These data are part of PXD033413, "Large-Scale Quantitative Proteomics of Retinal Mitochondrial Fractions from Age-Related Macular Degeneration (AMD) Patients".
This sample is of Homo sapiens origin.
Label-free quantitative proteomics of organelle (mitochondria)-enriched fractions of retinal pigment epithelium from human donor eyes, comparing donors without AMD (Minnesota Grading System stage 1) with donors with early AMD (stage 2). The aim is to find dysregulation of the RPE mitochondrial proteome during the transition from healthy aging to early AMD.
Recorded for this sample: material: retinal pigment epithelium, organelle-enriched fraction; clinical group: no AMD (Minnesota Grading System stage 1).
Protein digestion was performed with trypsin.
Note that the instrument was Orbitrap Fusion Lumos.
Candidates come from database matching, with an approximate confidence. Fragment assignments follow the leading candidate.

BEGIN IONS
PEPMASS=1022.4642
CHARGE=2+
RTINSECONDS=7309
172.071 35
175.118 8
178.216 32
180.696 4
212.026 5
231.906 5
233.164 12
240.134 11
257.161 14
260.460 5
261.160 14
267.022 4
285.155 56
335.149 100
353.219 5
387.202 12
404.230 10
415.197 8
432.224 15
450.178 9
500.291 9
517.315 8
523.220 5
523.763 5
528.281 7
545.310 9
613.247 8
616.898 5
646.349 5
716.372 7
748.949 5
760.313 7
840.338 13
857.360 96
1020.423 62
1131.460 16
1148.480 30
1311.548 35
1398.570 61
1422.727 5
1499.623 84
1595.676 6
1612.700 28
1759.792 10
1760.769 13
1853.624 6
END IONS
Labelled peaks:
* 175.118 = y(1) +R
* 335.149 = y(2) +C[Carbamidomethyl]
* 450.178 = y(3) +D
* 613.247 = y(4) +Y
* 760.313 = y(5) +F
* 857.360 = y(6) +P
* 1020.423 = y(7) +Y
* 1148.480 = y(8) +Q
* 1311.548 = y(9) +Y
* 1398.570 = y(10) +S
* 1499.623 = y(11) +T
* 1612.700 = y(12) +L
* 1759.792 = y(13) +F
* 172.071 = b(2) +GN
* 285.155 = b(3) +I
* 432.224 = b(4) +F
* 545.310 = b(5) +L
* 646.349 = b(6) +T
* 840.338 = y(6)-NH3
* 1131.460 = y(8)-NH3
* 1595.676 = y(12)-NH3
* 415.197 = b(4)-NH3
* 528.281 = b(5)-NH3
* 716.372 = b(7)-NH3
* 257.161 = a(3)
* 404.230 = a(4)
* 517.315 = a(5)
* 233.164 = int. IF-CO
* 261.160 = int. IF
* 523.220 = int. PFYD
Possible identities:
#1 GNIFLTSYQYPFYDC[Carbamidomethyl]R: 99%
Mods: carbamidomethylation on C15
Calculated monoisotopic mass: 2042.9196 Da
Bonds covered: 14 of 15
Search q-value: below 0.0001
Source protein: Plexin-B2 (PLXNB2, O15031)
Location: 601-616
Neutral mass: 2042.914 Da